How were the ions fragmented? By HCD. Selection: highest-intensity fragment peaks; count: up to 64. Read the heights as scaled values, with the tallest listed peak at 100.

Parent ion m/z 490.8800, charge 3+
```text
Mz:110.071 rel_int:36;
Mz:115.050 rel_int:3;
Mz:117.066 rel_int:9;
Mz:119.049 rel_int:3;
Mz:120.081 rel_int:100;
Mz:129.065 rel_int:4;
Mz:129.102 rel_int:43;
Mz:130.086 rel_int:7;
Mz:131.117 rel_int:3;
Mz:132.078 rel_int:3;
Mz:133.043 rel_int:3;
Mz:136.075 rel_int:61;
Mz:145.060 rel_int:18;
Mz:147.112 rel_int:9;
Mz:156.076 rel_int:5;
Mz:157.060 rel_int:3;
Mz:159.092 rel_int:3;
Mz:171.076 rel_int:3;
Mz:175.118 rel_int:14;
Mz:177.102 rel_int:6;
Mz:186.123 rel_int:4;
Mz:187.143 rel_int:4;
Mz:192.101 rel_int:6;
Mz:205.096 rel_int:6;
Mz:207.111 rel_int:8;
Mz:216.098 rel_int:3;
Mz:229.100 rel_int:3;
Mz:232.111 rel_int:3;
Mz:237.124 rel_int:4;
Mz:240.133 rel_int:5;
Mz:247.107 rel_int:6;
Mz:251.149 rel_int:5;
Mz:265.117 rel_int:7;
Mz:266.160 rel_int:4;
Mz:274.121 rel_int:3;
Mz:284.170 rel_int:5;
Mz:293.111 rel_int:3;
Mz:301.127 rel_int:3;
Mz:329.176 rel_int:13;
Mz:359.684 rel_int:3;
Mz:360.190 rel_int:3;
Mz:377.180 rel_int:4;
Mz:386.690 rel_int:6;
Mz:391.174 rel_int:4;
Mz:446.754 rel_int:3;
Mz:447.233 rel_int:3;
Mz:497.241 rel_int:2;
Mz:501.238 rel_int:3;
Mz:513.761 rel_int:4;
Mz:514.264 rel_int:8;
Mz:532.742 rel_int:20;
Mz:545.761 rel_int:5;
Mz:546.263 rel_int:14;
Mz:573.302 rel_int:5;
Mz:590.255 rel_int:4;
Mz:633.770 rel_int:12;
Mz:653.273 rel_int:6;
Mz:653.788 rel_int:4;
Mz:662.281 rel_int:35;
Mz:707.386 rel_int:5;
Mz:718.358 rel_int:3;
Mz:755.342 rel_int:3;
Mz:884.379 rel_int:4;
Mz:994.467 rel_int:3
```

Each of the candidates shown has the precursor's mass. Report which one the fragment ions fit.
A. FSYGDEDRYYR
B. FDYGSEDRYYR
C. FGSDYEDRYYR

The answer is C, FGSDYEDRYYR. Ion types: b and y; matched: 5 for A, 5 for B and 9 for C.

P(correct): 0.99
Annotated peaks: 175.118 y1 +R | 501.238 y3 +YY | 329.176 y4++ +R | 386.690 y5++ +D | 532.742 y7++ +YE | 590.255 y8++ +D | 633.770 y9++ +S | 662.281 y10++ +G | 205.096 b2 +FG | 755.342 y5-NH3 | 884.379 y6-NH3 | 653.273 y10-H2O++ | 274.121 b3-H2O | 177.102 a2 | 117.066 internal GS-CO | 145.060 internal GS | 265.117 internal YE-CO | 293.111 internal YE | 120.081 imm. F | 136.075 imm. Y